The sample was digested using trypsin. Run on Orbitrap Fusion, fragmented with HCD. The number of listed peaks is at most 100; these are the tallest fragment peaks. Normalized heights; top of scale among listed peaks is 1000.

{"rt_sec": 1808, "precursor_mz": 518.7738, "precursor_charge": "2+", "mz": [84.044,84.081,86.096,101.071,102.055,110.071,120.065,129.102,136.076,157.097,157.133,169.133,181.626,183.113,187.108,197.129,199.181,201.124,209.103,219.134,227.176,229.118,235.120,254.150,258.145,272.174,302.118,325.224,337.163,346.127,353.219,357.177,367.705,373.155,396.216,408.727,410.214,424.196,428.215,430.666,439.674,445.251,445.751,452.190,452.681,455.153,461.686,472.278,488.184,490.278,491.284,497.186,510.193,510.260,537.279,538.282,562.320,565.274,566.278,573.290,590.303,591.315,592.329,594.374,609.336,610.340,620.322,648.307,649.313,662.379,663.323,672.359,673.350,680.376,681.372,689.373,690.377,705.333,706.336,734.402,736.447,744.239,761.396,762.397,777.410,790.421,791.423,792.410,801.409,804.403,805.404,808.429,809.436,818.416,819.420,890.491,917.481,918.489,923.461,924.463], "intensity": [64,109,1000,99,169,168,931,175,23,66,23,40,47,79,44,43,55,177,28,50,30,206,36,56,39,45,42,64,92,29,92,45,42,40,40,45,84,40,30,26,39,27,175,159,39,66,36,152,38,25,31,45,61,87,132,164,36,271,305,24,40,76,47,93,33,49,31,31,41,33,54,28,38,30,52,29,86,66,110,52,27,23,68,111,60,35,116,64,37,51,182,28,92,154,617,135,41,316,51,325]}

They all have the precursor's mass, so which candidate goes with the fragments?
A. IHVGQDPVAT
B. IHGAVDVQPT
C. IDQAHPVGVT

C, namely IDQAHPVGVT. Number of matched b and y ions: 3 for A, 3 for B and 14 for C.

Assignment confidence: 99%
Labelled peaks:
| m/z | ion |
|---|---|
| 84.044 | imm(Q-NH3) |
| 86.096 | imm(L/I) |
| 101.071 | imm(Q) |
| 102.055 | y1-H2O |
| 110.071 | imm(H) |
| 120.065 | y1 |
| 201.124 | a2 |
| 219.134 | y2 |
| 229.118 | b2 |
| 254.150 | PVG internal |
| 258.145 | y3-H2O |
| 337.163 | QAH internal |
| 353.219 | PVGV internal |
| 357.177 | b3 |
| 428.215 | b4 |
| 452.190 | DQAH internal |
| 472.278 | y5 |
| 510.260 | p-NH3^2+ |
| 537.279 | a5 |
| 565.274 | b5 |
| 609.336 | y6 |
| 680.376 | y7 |
| 761.396 | b7 |
| 790.421 | y8-H2O |
| 808.429 | y8 |
| 818.416 | b8 |
| 917.481 | b9 |
| 923.461 | y9 |